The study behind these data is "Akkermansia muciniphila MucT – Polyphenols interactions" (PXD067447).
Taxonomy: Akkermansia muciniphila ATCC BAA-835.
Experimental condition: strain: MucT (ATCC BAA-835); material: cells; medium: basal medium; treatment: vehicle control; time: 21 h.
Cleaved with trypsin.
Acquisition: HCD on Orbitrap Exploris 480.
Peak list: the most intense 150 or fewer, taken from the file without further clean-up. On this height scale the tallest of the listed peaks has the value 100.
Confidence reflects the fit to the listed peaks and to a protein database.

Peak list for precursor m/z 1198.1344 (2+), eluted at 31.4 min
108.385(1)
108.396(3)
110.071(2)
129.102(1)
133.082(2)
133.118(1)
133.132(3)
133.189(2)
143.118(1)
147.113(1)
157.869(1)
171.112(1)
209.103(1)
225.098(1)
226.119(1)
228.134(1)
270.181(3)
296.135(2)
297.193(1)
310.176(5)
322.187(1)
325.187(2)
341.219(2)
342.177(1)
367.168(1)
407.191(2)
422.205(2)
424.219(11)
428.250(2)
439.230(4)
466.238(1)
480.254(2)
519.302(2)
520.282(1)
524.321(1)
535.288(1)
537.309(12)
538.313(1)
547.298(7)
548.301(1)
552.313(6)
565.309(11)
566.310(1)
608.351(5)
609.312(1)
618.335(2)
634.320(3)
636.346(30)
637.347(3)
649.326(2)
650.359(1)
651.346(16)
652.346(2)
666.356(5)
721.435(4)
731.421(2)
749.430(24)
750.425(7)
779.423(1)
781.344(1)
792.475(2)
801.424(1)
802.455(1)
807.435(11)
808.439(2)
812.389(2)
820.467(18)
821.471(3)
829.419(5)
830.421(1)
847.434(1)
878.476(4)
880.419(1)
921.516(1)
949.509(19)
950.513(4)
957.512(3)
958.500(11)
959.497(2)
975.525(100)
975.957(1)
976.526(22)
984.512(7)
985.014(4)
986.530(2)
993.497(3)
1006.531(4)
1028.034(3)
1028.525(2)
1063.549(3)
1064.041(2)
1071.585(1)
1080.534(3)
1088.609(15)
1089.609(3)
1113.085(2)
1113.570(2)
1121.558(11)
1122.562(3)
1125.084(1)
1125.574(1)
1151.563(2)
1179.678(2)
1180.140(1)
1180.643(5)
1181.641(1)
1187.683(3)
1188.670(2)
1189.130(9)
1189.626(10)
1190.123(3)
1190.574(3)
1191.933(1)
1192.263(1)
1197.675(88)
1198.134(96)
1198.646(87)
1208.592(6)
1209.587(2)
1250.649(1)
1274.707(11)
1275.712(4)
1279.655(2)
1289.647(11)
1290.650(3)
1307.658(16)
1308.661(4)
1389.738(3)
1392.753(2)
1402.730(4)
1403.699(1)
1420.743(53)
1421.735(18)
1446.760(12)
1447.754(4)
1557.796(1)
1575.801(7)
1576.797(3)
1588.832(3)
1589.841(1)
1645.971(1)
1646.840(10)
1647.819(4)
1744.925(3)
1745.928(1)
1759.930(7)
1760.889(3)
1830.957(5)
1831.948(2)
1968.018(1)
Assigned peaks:
ion	m/z
y1	147.113
y2	310.176
y3	424.219
y4	537.309
y5	651.346
y7	807.435
y8	878.476
y9	975.525
y10	1088.609
y11	1187.683
y12	1274.707
y13	1389.738
y14	1446.760
y15	1575.801
y16	1646.840
y17	1759.930
y18	1830.957
y19	1968.018
y19²⁺	984.512
y20²⁺	1028.034
y21²⁺	1063.549
y22²⁺	1113.085
b2	171.112
b3	270.181
b4	341.219
b5	428.250
b6	565.309
b7	636.346
b8	749.430
b9	820.467
b10	949.509
b11	1006.531
b12	1121.558
b13	1208.592
b14	1307.658
b15	1420.743
b17	1588.832
b19	1744.925
b21²⁺	986.530
b23²⁺	1125.084
y1-H2O	129.102
y3-NH3	407.191
y4-NH3	520.282
y5-NH3	634.320
y9-NH3	958.500
y10-NH3	1071.585
y15-H2O	1557.796
b6-H2O	547.298
b7-H2O	618.335
b8-H2O	731.421
b9-H2O	802.455
b13-H2O	1190.574
b14-H2O	1289.647
b15-H2O	1402.730
a2	143.118
a7	608.351
a8	721.435
a9	792.475
a10	921.516
a15	1392.753
p-H2O²⁺	1189.130
p²⁺	1198.134
int(HA)	209.103
int(SH)	225.098
int(PAG)	226.119
int(NL)	228.134
int(ASH)	296.135
int(HAL)	322.187
int(PAGV)	325.187
int(NLN)	342.177
int(PAGVN)	439.230
int(PAGVNL)	552.313
immonium H	110.071
y4+i	538.313
b6-H2O+i	548.301
b6+i	566.310
b7+i	637.347
y5+i	652.346
y7+i	808.439
b9+i	821.471
b10+i	950.513
y9-NH3+i	959.497
y9+i	976.526
y19²⁺+i	985.014
y10+i	1089.609
b12+i	1122.562
p-H2O²⁺+i	1189.626
p-H2O²⁺+2i	1190.123
b13+i	1209.587
y12+i	1275.712
b14-H2O+i	1290.650
b14+i	1308.661
b15+i	1421.735
y14+i	1447.754
y15+i	1576.797
b17+i	1589.841
b19+i	1745.928
y18+i	1831.948
Peptide call: GIVASHALAEGDSVIPAGVNLNYK (99%)
PTMs: none
Elemental formula: C106H171N29O34
Monoisotopic mass: 2394.2543 Da
Precursor error: -0.0 ppm
Intensity explained: 73%
Cleavages seen: 21 of 23
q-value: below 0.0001
From protein: Uncharacterized protein (Amuc_0435, B2UNG1)
Taxon: Akkermansia muciniphila
Observed mass: 2394.254 Da
Order not shown by the fragments: G1-I2, G18-V19